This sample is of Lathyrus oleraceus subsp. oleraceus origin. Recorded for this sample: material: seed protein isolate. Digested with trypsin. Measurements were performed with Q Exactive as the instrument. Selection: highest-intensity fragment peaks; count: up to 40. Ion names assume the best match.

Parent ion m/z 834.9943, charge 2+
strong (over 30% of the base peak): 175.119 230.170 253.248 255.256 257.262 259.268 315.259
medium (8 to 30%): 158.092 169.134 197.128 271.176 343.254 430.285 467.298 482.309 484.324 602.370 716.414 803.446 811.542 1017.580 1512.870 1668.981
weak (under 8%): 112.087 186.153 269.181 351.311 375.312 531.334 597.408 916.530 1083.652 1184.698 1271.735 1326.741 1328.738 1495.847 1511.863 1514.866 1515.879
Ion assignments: 175.119 -> y(1), 1668.981 -> prec, 484.324 -> y(4), 271.176 -> y(2)-NH3, 467.298 -> y(4)-NH3, 811.542 -> y(7), 158.092 -> y(1)-NH3, 597.408 -> y(5), 1271.735 -> y(12), 1184.698 -> y(11), 1083.652 -> y(10), 112.087 -> imm(R-NH3)
ID: AGRISTANSLTLPVLR - strong, 90%
Mods: none
Molecular formula: C72H129N23O22
Calculated monoisotopic mass: 1667.9683 Da
Share of listed intensity explained: 21%
Bonds covered: 7 of 15
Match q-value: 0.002
Observed mass: 1667.974 Da